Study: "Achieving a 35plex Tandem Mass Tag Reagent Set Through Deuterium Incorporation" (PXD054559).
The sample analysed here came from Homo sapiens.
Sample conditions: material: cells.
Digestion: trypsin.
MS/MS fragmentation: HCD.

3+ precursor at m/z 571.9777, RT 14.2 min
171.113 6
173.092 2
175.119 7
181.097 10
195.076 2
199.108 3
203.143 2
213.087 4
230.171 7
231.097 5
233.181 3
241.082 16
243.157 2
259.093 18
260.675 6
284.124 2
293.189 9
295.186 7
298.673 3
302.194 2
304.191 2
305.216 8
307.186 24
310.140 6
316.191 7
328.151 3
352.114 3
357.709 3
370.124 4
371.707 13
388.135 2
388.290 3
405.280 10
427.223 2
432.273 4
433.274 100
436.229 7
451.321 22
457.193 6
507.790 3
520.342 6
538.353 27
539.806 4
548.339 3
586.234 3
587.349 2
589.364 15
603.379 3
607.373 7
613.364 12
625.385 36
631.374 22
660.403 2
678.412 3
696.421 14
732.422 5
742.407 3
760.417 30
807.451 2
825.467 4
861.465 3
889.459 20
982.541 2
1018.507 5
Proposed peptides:
1. (+304.21)-QPTEEEASSK(+304.21)	99%
Modified residues: a TMTpro tag on the N-terminus and a TMTpro tag on K10
Chemical formula: C60[13C]14H122N14[15N]4O27
Precursor mass error: +2.0 ppm
Share of listed intensity explained: 75%
Bonds covered: 8 of 9
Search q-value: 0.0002
Protein match: Splicing factor 3A subunit 1 (SF3A1, Q15459)
Location: 21-30
Organism: Homo sapiens
Residues the ladder does not order: P2-T3
Fragment matches:
451.321	y1
538.353	y2
625.385	y3
696.421	y4
825.467	y5
433.274	b1
631.374	b3
760.417	b4
889.459	b5
1018.507	b6
520.342	y2-H2O
260.675	y2-H2O(2+)
607.373	y3-H2O
304.191	y3-H2O(2+)
678.412	y4-H2O
807.451	y5-H2O
613.364	b3-H2O
742.407	b4-H2O
405.280	a1
603.379	a3
732.422	a4
861.465	a5
171.113	int. PT-CO
181.097	int. PT-H2O
199.108	int. PT
213.087	int. TE-H2O
231.097	int. TE
241.082	int. EE-H2O
259.093	int. EE
310.140	int. PTE-H2O
328.151	int. PTE
370.124	int. EEE-H2O
388.135	int. EEE
457.193	int. PTEE
586.234	int. PTEEE
305.216	whole tag